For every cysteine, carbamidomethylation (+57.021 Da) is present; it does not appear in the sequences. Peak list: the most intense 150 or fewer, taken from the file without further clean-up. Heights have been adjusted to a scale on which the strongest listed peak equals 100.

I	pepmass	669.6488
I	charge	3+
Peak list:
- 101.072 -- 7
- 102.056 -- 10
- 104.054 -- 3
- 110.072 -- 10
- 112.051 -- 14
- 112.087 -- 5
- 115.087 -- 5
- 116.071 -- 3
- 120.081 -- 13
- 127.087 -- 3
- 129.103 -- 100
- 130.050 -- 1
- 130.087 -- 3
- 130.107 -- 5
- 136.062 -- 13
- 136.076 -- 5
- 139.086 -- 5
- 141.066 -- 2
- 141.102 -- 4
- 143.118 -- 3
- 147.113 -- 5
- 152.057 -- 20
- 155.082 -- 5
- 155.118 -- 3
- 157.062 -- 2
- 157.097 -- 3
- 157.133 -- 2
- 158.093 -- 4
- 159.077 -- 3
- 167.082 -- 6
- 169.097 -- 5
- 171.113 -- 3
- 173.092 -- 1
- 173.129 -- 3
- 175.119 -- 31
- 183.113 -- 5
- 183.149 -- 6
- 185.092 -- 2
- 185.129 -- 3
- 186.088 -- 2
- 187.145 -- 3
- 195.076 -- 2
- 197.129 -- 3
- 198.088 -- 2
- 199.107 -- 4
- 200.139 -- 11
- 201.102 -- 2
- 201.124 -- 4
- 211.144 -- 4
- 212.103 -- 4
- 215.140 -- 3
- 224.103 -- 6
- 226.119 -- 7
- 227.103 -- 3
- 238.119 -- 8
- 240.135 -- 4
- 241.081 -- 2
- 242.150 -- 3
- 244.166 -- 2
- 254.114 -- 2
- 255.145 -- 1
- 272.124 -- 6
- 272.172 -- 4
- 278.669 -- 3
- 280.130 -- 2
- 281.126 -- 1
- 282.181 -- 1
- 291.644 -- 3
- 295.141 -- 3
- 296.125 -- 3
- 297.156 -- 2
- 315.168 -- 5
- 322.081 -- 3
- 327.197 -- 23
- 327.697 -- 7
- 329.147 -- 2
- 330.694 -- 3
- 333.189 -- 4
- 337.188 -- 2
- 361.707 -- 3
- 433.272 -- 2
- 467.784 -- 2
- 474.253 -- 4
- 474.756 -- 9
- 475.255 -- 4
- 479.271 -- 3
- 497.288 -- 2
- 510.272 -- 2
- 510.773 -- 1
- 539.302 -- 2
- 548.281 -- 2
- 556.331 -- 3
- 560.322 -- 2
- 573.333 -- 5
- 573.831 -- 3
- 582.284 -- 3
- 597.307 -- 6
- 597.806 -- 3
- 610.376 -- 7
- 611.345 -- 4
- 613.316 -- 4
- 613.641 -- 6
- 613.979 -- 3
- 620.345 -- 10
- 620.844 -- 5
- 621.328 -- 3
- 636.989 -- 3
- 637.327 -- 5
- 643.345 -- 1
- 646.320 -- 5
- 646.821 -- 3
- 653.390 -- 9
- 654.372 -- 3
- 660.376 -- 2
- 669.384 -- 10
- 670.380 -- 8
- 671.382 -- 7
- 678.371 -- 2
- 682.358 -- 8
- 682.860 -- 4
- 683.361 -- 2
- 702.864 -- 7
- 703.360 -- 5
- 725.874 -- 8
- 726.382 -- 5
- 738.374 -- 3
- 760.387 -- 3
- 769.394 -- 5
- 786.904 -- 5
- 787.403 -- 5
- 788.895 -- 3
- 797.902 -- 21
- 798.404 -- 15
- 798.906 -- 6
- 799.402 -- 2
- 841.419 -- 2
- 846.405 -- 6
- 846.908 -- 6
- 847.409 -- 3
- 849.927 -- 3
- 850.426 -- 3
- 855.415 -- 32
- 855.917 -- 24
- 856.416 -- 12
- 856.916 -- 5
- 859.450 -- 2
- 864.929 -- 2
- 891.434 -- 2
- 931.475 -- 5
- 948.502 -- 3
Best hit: AKDGSSGLSSAPES[Phospho]PPQRR
Assignment confidence: 99%
Mods: phosphorylation on S14
Mass error: +1.4 ppm
Cleavages seen: 5 of 18
Observed mass: 2005.925 Da
Labelled peaks:
* 855.415 = y(17)-H3PO4^2
* 175.119 = y(1)
* 855.917 = y(17)-H3PO4^2 13C
* 327.197 = y(5)^2
* 797.902 = y(16)-H3PO4^2
* 798.404 = y(16)-H3PO4^2 13C
* 856.416 = y(17)-H3PO4^2 13C2
* 200.139 = b(2)
* 102.056 = Imm-E
* 653.390 = y(5)
* 474.756 = y(8)-H3PO4^2
* 725.874 = y(14)-H3PO4^2
* 682.358 = y(13)-H3PO4^2
* 327.697 = y(5)^2 13C
* 101.072 = Imm-Q
* 597.307 = y(11)-H3PO4^2
* 798.906 = y(16)-H3PO4^2 13C2
* 637.327 = prec-H3PO4^3 13C
* 726.382 = y(14)-H3PO4^2 13C
* 315.168 = b(3)
* 183.113 = b(2)-NH3
* 769.394 = y(15)-H3PO4^2
* 856.916 = y(17)-H3PO4^2 13C3
* 112.087 = Imm-R-NH3
* 682.860 = y(13)-H3PO4^2 13C
* 475.255 = y(8)-H3PO4^2 13C
* 948.502 = y(8)-H3PO4
* 636.989 = prec-H3PO4^3
* 597.806 = y(11)-H3PO4^2 13C
* 556.331 = y(4)
* 278.669 = y(4)^2
* 479.271 = internal PPQR
* 361.707 = y(6)-H3PO4^2
* 510.272 = y(9)-H3PO4^2
* 683.361 = y(13)-H3PO4^2 13C2
* 799.402 = y(16)-H3PO4^2 13C3
* 539.302 = y(4)-NH3
* 297.156 = b(3)-H2O
* 510.773 = y(9)-H3PO4^2 13C

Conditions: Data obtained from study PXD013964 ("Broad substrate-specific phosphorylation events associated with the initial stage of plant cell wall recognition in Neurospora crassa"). Sample source (organism): Neurospora crassa. Recorded for this sample: strain: FGSC 2489; genotype: wild type; medium: Vogel's salts, pre-grown on 2% sucrose; treatment: D-galacturonic acid + L-rhamnose; dose: 1 mM each; time: 2 minute; extract: IMAC phosphopeptide enrichment. Measurements were performed with Q Exactive as the instrument.